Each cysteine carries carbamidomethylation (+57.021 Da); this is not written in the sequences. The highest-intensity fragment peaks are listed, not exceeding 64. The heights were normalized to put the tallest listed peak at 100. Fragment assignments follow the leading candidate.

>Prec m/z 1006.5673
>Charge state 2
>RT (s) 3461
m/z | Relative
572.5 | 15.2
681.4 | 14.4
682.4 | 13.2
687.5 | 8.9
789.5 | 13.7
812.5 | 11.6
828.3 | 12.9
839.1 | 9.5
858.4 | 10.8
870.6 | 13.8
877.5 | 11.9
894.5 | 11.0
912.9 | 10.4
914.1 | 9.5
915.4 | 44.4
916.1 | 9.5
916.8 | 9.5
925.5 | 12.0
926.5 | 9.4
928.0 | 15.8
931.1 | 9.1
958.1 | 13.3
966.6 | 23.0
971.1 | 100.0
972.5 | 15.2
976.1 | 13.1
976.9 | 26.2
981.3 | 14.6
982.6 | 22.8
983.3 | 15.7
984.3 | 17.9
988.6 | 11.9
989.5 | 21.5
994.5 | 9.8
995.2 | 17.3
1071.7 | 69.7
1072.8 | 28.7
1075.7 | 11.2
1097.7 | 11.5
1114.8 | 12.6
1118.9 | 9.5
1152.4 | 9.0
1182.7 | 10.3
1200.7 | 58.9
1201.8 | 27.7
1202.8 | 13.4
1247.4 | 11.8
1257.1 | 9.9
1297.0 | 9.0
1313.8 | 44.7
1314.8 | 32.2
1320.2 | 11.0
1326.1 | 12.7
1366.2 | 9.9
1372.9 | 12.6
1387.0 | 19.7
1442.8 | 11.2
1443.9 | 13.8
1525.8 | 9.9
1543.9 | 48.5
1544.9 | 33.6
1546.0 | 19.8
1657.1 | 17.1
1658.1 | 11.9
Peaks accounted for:
572.5,y5
687.5,y6 +D
1071.7,y10
1200.7,y11 +E
1313.8,y12 +I
1442.8,y13 +E
1543.9,y14 +T
1657.1,y15 +I
812.5,b8
1097.7,b11 +EGV
1182.7,y11-H2O
681.4,b7-H2O
1072.8,y10 M+1
1201.8,y11 M+1
1314.8,y12 M+1
1544.9,y14 M+1
1658.1,y15 M+1
Possible peptides:
1. GQAVITEIEGVVEDIKLAK	99%
PTMs: none
Elemental formula: C89H154N22O30
Explained intensity: 38%
Precursor neutral mass: 2011.120 Da

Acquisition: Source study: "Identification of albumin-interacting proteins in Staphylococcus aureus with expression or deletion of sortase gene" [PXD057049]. Organism of origin: Staphylococcus aureus. The protease here was trypsin. Spectra were recorded on LTQ Orbitrap Elite using CID fragmentation. Fragment masses are of low resolution, good to about 0.5 m/z.